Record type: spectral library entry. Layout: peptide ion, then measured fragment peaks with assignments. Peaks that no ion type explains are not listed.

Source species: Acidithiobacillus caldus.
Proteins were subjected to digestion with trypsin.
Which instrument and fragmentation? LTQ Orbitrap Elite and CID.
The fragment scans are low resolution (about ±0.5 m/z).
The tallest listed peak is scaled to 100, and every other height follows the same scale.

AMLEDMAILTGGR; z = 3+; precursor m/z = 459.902
175.18 36 y1
203.05 23 b2
252.24 18 y5++
289.27 49 y3
346.20 20 b6++
390.34 52 y4
445.10 24 b4
485.30 18 y5-H2O
494.74 73 b9++
503.21 31 y5
545.20 100 b10++
588.39 47 y11++
762.39 26 b7
875.53 26 b8
Estimated probability: 0.99